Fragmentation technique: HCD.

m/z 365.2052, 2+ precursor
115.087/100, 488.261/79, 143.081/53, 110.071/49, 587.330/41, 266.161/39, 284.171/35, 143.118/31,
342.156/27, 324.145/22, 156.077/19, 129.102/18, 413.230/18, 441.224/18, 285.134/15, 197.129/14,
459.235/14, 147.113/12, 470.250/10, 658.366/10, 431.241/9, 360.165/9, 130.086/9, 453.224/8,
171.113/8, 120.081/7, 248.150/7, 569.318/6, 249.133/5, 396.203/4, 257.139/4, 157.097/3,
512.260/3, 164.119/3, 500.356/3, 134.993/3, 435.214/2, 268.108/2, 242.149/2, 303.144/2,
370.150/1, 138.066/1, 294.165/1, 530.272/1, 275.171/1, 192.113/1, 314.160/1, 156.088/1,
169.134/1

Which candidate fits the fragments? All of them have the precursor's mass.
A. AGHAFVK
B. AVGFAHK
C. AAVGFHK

The answer is C.

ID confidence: secure
Labelled peaks: 147.113 = y1, 284.171 = y2, 431.241 = y3, 488.261 = y4, 587.330 = y5, 294.165 = y5^2, 658.366 = y6, 143.081 = b2, 242.149 = b3, 129.102 = y1-18, 130.086 = y1-17, 266.161 = y2-18, 413.230 = y3-18, 470.250 = y4-18, 115.087 = a2, 143.118 = int(AV-28), 157.097 = int(VG), 171.113 = int(AV), 257.139 = int(FH-28), 285.134 = int(FH), 342.156 = int(GFH), 441.224 = int(VGFH), 110.071 = imm. H, 120.081 = imm. F